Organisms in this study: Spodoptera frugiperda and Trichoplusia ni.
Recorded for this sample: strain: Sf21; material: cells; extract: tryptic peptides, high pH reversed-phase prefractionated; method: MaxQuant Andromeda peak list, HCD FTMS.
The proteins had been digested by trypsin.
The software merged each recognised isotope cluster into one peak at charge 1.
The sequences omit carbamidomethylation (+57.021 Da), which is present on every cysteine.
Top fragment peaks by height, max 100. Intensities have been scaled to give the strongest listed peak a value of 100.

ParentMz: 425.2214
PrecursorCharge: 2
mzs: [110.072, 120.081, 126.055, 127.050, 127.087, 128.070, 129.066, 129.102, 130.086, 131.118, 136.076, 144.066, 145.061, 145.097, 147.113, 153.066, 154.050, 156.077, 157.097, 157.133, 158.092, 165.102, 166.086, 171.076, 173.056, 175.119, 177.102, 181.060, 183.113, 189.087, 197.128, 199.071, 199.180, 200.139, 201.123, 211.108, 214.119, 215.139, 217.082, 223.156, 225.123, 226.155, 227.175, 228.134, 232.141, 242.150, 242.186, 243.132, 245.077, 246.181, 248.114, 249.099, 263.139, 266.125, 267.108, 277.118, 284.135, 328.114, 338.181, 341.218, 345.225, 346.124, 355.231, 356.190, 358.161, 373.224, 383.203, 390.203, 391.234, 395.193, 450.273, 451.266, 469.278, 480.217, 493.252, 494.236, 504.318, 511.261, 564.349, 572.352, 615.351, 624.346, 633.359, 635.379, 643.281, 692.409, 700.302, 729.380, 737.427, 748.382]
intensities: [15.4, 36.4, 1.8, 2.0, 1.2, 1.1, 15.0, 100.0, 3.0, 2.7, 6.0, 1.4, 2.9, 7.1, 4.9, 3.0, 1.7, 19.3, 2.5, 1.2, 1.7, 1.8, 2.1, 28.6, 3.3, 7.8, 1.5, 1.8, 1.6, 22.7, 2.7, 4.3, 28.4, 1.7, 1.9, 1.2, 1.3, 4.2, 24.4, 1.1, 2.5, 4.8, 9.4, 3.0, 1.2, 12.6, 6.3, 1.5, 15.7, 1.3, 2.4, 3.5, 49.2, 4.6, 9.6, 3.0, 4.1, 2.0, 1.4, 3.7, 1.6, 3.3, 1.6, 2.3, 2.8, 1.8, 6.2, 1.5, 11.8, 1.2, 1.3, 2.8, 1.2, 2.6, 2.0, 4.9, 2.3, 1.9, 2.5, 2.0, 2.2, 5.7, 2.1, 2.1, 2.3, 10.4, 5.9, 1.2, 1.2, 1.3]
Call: TDEIKPF, high
Chemical formula: C39H60N8O13
Theoretical neutral mass: 848.4280 Da
Mass error: +0.3 ppm
Cleavages seen: 6 of 6
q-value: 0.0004
Fragment matches:
* 263.139 = y2
* 120.081 = Imm-F
* 217.082 = b2
* 189.087 = a2
* 391.234 = y3
* 199.071 = b2-H2O
* 346.124 = b3
* 358.161 = internal-DEI
* 504.318 = y4
* 615.351 = y5-H2O
* 166.086 = y1
* 633.359 = y5
* 328.114 = b3-H2O
* 373.224 = y3-H2O
* 748.382 = y6